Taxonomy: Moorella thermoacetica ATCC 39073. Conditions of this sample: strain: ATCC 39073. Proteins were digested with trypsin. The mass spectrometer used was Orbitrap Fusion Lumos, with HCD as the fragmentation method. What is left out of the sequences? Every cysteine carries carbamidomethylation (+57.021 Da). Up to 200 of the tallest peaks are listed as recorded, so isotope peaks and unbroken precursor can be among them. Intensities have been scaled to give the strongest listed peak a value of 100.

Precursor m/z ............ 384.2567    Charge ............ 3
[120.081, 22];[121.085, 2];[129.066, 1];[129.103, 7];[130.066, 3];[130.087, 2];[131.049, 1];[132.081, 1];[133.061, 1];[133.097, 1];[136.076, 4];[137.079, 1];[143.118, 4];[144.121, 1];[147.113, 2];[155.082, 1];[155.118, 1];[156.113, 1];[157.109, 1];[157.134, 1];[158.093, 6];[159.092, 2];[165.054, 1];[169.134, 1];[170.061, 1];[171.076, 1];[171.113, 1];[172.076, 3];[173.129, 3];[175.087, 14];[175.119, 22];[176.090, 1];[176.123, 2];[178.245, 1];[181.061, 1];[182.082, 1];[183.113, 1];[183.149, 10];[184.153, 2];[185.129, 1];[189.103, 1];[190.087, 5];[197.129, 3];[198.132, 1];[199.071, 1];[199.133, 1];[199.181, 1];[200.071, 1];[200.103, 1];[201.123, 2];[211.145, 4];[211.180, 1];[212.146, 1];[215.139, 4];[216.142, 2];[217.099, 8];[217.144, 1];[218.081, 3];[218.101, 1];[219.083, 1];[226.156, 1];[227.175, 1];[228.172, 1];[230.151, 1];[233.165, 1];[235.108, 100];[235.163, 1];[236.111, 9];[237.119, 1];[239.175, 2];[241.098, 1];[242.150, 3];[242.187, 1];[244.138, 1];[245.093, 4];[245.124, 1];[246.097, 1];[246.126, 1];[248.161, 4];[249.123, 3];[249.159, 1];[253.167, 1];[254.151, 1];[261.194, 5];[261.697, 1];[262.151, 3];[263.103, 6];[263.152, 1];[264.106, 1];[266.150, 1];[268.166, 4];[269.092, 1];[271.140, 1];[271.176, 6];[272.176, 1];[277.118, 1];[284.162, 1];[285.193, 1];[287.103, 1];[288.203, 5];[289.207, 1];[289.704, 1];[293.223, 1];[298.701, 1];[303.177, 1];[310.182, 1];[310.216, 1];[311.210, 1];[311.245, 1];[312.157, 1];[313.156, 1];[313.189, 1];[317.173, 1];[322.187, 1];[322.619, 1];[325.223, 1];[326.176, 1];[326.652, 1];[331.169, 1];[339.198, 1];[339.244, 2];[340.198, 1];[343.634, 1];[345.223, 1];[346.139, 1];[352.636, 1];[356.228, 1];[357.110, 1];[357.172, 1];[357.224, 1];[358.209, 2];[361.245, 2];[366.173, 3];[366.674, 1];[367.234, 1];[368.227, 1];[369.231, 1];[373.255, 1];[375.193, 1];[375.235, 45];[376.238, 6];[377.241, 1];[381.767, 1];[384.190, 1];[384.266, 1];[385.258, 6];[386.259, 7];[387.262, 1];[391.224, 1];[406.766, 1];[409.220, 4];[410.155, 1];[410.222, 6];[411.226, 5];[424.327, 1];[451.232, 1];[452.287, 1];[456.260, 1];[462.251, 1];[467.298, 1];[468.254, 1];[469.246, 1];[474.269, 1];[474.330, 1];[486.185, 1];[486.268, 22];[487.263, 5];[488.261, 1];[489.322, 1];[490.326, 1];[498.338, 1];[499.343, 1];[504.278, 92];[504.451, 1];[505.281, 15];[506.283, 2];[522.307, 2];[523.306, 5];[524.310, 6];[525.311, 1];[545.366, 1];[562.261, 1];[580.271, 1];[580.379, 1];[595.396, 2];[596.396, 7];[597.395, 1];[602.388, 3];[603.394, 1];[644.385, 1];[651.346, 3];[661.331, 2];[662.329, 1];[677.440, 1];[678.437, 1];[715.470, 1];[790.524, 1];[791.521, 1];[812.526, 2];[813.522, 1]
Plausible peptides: {"PLKPIGAIITK": 0.75, "none of these": 0.25}
Marked peaks:
183.149	a2
129.103	y1-H2O
211.145	b2
248.161	y2
602.388	y6
361.245	y3
184.153	a2 13C
147.113	y1
812.526	y8
339.244	b3
130.087	y1-NH3
677.440	b7
790.524	b8
212.146	b2 13C
603.394	y6 13C
230.151	y2-H2O
406.766	y8++
474.330	y4
791.521	b8 13C
311.245	a3
678.437	b7 13C
715.470	y7
545.366	y5